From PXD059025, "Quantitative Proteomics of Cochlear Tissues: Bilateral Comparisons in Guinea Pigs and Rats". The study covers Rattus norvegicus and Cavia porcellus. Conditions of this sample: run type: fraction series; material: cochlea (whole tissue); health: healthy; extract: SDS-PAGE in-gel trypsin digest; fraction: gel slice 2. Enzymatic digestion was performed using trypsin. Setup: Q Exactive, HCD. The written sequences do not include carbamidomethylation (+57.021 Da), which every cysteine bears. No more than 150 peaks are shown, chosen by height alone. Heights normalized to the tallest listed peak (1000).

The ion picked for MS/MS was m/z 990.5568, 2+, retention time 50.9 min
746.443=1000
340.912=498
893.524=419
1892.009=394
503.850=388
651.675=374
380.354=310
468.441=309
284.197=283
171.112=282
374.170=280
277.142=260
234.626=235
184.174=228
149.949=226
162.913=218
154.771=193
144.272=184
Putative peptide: IGLVQFSNEVFPEFLLK
Confidence: high, 90%
PTMs: none
Molecular formula: C96H146N20O25
Calculated monoisotopic mass: 1979.0768 Da
Precursor error: +11.2 ppm
Explained intensity: 37%
Bond coverage: 4 of 16
From protein: Collagen type VI alpha 3 chain (COL6A3, A0A286XZP1)
Protein's organism: Cavia porcellus
Precursor neutral mass: 1979.099 Da
Residues whose order the peaks leave open: I1-G2, V4-V10, P12-K17
What each peak is: [(746.443, "y(6)"), (893.524, "y(7)"), (284.197, "b(3)"), (171.112, "b(2)"), (374.170, "int(FPE)")]